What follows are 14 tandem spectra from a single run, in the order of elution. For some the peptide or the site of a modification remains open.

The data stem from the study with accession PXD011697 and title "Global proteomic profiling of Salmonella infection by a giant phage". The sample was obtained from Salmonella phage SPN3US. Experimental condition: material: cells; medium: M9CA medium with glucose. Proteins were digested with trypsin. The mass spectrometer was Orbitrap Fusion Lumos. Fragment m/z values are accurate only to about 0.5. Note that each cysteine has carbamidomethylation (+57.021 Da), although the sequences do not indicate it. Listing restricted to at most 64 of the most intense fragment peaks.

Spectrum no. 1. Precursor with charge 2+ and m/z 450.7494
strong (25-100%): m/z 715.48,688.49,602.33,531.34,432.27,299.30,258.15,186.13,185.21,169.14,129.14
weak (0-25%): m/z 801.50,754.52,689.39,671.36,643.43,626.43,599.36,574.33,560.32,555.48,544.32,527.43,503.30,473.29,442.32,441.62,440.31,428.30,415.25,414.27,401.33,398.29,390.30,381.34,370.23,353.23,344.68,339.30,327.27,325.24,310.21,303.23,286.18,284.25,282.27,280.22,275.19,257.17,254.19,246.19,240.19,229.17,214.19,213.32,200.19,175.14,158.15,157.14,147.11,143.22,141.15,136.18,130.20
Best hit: ANIAVEGAR
Conf.: 99%
Could also be: nothing close
Error: +2.0 ppm
Peak identities: y1-H2O (157.14); b2-NH3 (169.14); y1 (175.14); b2 (186.13); y2-NH3 (229.17); y2 (246.19); b3-NH3 (282.27); y3-NH3 (286.18); b3 (299.30); y3 (303.23); b4-NH3 (353.23); b4 (370.23); y4-H2O (414.27); y4 (432.27); y5 (531.34); y6 (602.33); y7 (715.48)

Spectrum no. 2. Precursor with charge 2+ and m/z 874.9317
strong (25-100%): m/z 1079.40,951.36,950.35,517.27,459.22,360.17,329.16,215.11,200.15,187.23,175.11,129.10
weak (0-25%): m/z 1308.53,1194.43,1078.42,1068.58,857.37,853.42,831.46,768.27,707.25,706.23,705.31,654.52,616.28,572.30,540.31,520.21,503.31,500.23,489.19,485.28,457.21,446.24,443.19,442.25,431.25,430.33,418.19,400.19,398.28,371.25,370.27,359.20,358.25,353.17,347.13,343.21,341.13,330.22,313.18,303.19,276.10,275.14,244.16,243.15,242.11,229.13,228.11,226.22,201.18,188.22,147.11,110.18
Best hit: TINLNDKPFWCNAR
Conf.: 99%
Could also be: nothing close
Error: +1.4 ppm
Peak identities: y1 (175.11); a2 (187.23); b2 (215.11); y2-H2O (228.11); b3 (329.16); y3 (360.17); b7^2 (400.19); b4 (442.25); y4 (520.21); y10^2 (654.52); y5 (706.23); y6 (853.42); y7 (950.35); y8 (1078.42)

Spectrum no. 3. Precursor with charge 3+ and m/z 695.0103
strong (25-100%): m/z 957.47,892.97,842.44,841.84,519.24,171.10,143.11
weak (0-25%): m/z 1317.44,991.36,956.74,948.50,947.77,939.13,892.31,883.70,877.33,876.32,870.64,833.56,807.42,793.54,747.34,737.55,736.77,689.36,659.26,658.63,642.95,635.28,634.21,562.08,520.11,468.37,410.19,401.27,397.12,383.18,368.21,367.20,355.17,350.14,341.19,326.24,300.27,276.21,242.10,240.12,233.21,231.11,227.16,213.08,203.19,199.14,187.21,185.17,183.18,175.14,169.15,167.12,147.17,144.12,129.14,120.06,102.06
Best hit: GLETPLRPPMDELDNETR
Conf.: 99%
Could also be: nothing close
Error: +1.9 ppm
Peak identities: a2 (143.11); b2 (171.10); y1 (175.14); y3^2 (203.19); y2 (276.21); b3 (300.27); b4-H2O (383.18); b4 (401.27); y4 (519.24); y4 iso1 (520.11); y5 (634.21); y5 iso1 (635.28); y11^2 (659.26); y12^2 (736.77); y6 (747.34); y13^2 (793.54); y14^2 (841.84); y7 (876.32); y7 iso1 (877.33); y15^2 (892.31); y8 (991.36)

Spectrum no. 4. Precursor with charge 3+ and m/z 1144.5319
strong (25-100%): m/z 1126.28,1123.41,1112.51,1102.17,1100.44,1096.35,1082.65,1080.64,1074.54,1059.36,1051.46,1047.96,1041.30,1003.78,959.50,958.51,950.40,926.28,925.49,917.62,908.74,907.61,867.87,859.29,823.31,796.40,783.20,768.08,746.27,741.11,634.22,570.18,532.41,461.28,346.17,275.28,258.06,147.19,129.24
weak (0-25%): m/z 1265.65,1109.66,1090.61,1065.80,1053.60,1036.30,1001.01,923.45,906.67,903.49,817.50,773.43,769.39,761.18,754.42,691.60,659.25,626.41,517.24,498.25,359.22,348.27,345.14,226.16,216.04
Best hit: ENSQEAHEAIRPSDVAVM[Oxidation]AESLKDM[Oxidation]EADAQK
Conf.: 99%
Could also be: nothing close
Error: +3.6 ppm
Peak identities: y1-H2O (129.24); y1 (147.19); a2 (216.04); b2-H2O (226.16); y2 (275.28); y3 (346.17); y4 (461.28); y5 (532.41); b5-H2O (570.18); y11^2 (626.41); b6 (659.25); b14^2 (783.20); b7 (796.40); b16^2 (867.87); b17^2 (917.62); y8 (923.45); b8 or y25^3 (925.49); y9 (1051.46); b10 (1109.66); b11 (1265.65)

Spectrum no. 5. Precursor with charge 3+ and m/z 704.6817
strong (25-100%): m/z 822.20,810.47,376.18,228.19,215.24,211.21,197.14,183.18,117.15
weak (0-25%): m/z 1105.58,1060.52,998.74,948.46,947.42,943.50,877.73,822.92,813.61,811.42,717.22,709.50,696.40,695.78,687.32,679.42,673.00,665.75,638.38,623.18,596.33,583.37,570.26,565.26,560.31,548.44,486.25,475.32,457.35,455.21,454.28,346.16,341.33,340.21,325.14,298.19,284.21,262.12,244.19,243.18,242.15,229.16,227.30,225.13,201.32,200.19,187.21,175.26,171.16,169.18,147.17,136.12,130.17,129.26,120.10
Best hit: VQLEPINEELHGDYVNDK
Conf.: 99%
Could also be: nothing close
Error: +2.9 ppm
Peak identities: immonium Y (136.12); y1 (147.17); a2 (200.19); b2-NH3 (211.21); b2 (228.19); y2-H2O (244.19); y2 (262.12); b3 (341.33); y3 (376.18); y4-H2O (457.35); y4 (475.32); b10^2 (583.37); y5 (638.38); y12^2 (717.22); y7 (810.47); y7 iso1 (811.42); y14^2 (822.20); y8 (947.42); y8 iso1 (948.46); y9 (1060.52)

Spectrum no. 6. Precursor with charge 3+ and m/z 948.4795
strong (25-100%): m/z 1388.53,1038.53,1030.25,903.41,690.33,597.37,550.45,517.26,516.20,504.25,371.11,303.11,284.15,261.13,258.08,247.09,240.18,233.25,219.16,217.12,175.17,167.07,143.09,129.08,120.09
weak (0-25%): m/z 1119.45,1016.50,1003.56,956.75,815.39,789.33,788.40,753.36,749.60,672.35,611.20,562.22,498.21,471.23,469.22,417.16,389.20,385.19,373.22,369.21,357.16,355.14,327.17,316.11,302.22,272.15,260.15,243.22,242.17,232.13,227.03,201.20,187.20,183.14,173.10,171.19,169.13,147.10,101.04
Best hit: [Acetyl]-GEGSALPVGVPVPWPSATPPAGWLKCNG
Conf.: 60%
Could also be: other - 40%
Peak identities: y2-NH3 (173.10); b4^2 (187.20); a2 (201.20); a3 (258.08); b4-H2O (355.14); b4 (373.22); y6^2 (389.20); y10^2 (550.45); b8 (753.36); b14 (1388.53)

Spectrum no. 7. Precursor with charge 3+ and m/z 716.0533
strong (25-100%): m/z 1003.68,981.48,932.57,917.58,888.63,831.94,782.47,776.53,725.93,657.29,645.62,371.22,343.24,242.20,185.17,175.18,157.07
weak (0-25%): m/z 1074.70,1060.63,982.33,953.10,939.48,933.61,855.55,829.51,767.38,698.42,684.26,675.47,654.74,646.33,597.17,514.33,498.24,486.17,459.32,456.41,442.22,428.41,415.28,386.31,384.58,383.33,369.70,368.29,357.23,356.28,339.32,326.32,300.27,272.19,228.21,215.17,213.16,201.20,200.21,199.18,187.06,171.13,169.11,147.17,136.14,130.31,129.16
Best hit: ALGELVLHRPSSGSFVSYAR
Conf.: 99%
Could also be: nothing close
Error: +2.3 ppm
Peak identities: immonium Y (136.14); y1-H2O or a2 (157.07); y1 (175.18); b2 (185.17); y2-H2O (228.21); b3 (242.20); a4 (343.24); b4 (371.22); y12^2 (657.29); y13^2 (725.93); b15^2 (776.53); y14^2 (782.47); y7 (829.51); y15^2 (831.94); y16^2 (888.63); y17^2 (953.10); y18^2 (981.48); y10 (1060.63)

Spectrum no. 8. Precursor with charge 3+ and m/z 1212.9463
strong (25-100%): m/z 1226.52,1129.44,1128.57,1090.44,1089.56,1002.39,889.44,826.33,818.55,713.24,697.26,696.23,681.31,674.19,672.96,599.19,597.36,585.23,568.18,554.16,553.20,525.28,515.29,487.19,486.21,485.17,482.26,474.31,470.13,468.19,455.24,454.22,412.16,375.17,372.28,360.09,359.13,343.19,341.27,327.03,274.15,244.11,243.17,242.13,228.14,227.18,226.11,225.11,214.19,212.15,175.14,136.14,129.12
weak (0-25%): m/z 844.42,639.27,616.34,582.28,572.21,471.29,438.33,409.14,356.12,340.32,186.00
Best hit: SADIQTPAPNPNMSITANQSTIQQPNVSGTVWIR
Conf.: 90%
Could also be: nothing close
Error: +4.6 ppm
Peak identities: y1 (175.14); b3 (274.15); y3 (474.31); b5 (515.29); b6 (616.34); y7 (818.55); y10 (1128.57); y10 iso1 (1129.44)

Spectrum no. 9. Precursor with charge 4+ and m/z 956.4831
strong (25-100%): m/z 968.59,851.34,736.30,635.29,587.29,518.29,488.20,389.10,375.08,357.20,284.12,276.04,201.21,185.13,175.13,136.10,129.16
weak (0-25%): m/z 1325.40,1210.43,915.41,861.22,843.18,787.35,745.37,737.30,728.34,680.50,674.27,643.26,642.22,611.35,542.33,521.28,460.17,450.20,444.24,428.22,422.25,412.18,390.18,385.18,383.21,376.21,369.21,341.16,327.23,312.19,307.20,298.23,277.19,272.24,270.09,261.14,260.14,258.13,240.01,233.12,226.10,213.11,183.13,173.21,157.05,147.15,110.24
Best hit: TSSLSILAIAGVEPYQEKPGEEYMNEAQLSHFKR
Conf.: 90%
Could also be: nothing close
Error: +2.6 ppm
Peak identities: immonium Y (136.10); y1-H2O (157.05); y1 (175.13); b3-H2O (258.13); b3 (276.04); b4 (389.10); y3 (450.20); y4 (587.29); y5 (674.27); a8 (745.37); y6 (787.35); y21^3 (861.22); y7 (915.41); y16^2 (968.59)

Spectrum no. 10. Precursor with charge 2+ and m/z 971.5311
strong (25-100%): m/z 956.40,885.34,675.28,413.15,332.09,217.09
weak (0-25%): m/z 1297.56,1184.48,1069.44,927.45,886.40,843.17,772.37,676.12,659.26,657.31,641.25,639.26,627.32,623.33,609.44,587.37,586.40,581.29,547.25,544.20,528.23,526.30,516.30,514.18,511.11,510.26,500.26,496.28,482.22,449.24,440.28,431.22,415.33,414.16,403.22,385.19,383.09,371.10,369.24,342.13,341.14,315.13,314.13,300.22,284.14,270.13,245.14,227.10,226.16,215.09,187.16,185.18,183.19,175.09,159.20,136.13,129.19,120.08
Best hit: TIPFSVLDLAPIPEGSSAK
Conf.: 90%
Could also be: nothing close
Error: +0.9 ppm
Peak identities: immonium F (120.08); a2 (187.16); b2 (215.09); a3 (284.14); a4 (431.22); y5 (449.24); b5-H2O (528.23); b6-H2O (627.32); y7-H2O (657.31); y7 (675.28); y7 iso1 (676.12); y9 (885.34); y9 iso1 (886.40); y10 (956.40); y11 (1069.44); y12 (1184.48); y13 (1297.56)

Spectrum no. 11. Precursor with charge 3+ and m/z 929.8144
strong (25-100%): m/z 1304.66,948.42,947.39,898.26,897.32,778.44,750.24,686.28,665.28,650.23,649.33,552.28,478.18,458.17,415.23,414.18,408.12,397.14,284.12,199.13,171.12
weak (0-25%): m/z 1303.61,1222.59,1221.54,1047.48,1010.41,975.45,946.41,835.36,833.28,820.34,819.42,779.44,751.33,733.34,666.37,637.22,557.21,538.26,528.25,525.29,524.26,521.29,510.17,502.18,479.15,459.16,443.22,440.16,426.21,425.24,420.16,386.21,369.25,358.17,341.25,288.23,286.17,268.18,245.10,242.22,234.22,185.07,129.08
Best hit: STLLHLLGGLDTPTSGDVIFSGQPM[Oxidation]SK
Conf.: 90%
Could also be: nothing close
Error: +1.9 ppm
Peak identities: y1-H2O (129.08); b2-H2O (171.12); y2 (234.22); b3-H2O (284.12); b4-H2O (397.14); y4 (478.18); y4 iso1 (479.15); a5 (524.26); b5 (552.28); b6 (665.28); b6 iso1 (666.37); y7 (750.24); b7 (778.44); b8 (835.36); y8 (897.32); y9 (1010.41); b12 (1221.54); b12 iso1 (1222.59)

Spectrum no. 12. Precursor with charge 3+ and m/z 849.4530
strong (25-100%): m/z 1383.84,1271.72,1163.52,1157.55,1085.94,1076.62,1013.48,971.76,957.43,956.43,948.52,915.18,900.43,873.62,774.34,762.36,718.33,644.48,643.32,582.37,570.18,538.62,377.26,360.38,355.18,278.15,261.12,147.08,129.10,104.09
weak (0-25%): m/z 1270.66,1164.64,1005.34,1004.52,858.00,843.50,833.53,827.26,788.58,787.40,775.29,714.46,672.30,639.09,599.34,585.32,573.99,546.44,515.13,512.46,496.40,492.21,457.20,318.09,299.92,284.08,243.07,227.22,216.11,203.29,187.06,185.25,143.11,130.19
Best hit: SLLRDEIEGSGILSKDDIIDVMK
Conf.: 99%
Could also be: nothing close
Error: +2.5 ppm
Peak identities: immonium M (104.09); y1-H2O (129.10); y1 (147.08); y2-NH3 (261.12); y2 (278.15); y3 (377.26); y4 (492.21); y16^3 (573.99); y10^2 (582.37); b5 (585.32); y11^2 (639.09); b6 (714.46); y6 (718.33); y7 (833.53); precursor-H2O^3 (843.50); b17^2 (915.18); y8 (948.52); b8 (956.43); b8 iso1 (957.43); b18^2 (971.76); b9 (1013.48); y9 (1076.62); b20^2 (1085.94); b11 (1157.55); y10 (1163.52); y10 iso1 (1164.64); b12 (1270.66); b13 (1383.84)

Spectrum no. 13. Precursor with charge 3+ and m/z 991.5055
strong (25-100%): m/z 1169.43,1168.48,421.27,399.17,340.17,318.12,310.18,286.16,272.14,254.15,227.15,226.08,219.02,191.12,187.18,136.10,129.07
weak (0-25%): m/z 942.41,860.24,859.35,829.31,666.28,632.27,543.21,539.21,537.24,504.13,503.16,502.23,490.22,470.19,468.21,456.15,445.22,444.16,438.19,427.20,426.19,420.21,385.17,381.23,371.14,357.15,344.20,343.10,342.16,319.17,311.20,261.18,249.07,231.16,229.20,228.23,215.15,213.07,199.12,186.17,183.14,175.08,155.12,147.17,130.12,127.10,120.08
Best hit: M[Oxidation]AVGDLLFTLDNVDGVKPELYEVQYK
Conf.: 90%
Could also be: nothing close
Error: +1.9 ppm
Peak identities: immonium F (120.08); y1-H2O (129.07); immonium Y (136.10); y1 (147.17); a2 (191.12); b2 (219.02); y2 (310.18); b3 (318.12); b4-H2O (357.15); y3-H2O (420.21); y3 (438.19); b5 (490.22); y4 (537.24); y5 (666.28); y6 (829.31); y7 (942.41); y9 (1168.48)

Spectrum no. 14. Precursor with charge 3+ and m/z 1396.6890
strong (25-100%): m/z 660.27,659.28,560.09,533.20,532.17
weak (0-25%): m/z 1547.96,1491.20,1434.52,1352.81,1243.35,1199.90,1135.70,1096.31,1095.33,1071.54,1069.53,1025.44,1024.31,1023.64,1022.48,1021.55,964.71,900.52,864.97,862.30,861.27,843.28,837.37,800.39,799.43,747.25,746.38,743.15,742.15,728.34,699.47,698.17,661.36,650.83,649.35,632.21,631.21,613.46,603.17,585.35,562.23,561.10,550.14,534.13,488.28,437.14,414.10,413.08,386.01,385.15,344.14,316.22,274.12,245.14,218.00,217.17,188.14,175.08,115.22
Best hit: [Gln->pyro-Glu]-QFGPFVSDYAILYGYSQQVNQAMDSGLRPVVDSVNAIR
Conf.: 99%
Could also be: nothing close
Error: +0.7 ppm
Peak identities: y1 (175.08); b3 (316.22); a4 (385.15); b4 (413.08); b4 iso1 (414.10); y8^2 (437.14); a5 (532.17); b5 (560.09); b5 iso1 (561.10); y11^2 (613.46); a6 (631.21); y6 or b6 (659.28); b7-H2O (728.34); y14^2 (742.15); b7 (746.38); y15^2 (799.43); b8-H2O (843.28); b8 (861.27); b8 iso1 (862.30); y16^2 (864.97); y17^2 (900.52); y18^2 (964.71); y19^2 (1021.55); b9 (1024.31); b9 iso1 (1025.44); y10 (1069.53); y20^2 (1071.54); b10 (1095.33); y25^2 (1352.81); y27^2 (1491.20)